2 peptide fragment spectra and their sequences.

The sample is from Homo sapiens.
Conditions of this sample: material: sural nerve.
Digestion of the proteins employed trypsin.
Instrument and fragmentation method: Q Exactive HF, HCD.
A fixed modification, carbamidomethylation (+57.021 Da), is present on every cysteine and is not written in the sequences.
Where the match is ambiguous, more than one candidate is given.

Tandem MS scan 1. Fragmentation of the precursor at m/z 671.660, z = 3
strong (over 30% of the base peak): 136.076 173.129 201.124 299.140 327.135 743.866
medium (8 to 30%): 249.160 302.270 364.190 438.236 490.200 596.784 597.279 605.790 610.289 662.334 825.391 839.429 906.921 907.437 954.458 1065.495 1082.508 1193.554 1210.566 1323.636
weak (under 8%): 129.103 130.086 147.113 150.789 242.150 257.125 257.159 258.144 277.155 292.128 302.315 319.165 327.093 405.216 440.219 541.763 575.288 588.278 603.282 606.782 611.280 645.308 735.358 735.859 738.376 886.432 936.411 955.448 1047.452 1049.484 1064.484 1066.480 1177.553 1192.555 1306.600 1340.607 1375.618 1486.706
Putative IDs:
- SLYYYIQQDTKGDYQK (confidence 0.99)
Matched peaks: 129.103 y1-H2O, 130.086 y1-NH3, 136.076 immonium Y, 147.113 y1, 173.129 a2, 201.124 b2, 242.150 int(IQ), 249.160 int(LY-CO), 257.125 int(QQ), 257.159 y2-H2O, 258.144 y2-NH3, 277.155 int(LY), 292.128 int(YQ), 299.140 int(YY-CO), 327.135 int(YY), 364.190 b3, 405.216 int(YIQ), 438.236 y3, 440.219 int(LYY), 490.200 int(YYY), 541.763 y9++, 596.784 y10-H2O++, 597.279 y10-NH3++, 603.282 int(LYYY), 605.790 y10++, 610.289 y5, 662.334 y11++, 735.358 y12-NH3++, 735.859 y12-NH3++ 13C, 738.376 y6, 743.866 y12++, 825.391 y13++, 839.429 y7, 906.921 y14++, 954.458 y8, 1064.484 y9-H2O, 1065.495 y9-NH3, 1082.508 y9, 1192.555 y10-H2O, 1193.554 y10-NH3, 1210.566 y10, 1323.636 y11, 1486.706 y12

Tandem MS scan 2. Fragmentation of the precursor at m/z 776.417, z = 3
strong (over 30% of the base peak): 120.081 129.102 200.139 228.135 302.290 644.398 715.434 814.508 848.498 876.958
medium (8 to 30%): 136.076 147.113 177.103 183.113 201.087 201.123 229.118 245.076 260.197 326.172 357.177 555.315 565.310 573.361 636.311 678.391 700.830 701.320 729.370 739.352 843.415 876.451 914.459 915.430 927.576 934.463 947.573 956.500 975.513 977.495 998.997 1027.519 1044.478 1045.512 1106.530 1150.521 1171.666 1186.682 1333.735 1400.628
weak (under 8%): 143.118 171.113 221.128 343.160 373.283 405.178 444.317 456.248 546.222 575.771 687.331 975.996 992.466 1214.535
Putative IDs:
- NLETQKEIAEDELVAAEALLK (confidence 0.99)
Matched peaks: 129.102 y1-H2O, 147.113 y1, 200.139 a2, 228.135 b2, 260.197 y2, 343.160 int(AAEA), 357.177 b3, 373.283 y3, 444.317 y4, 573.361 y5, 636.311 b11++, 644.398 y6, 700.830 b12++, 715.434 y7, 814.508 y8, 843.415 b7, 956.500 b8, 1171.666 y11
Probable co-eluting peptide: QGQYSPM[Oxidation]AIEEQVAVIYAGVR (3+), giving 565.310 y5, 678.391 y6, 848.498 y8, 947.573 y9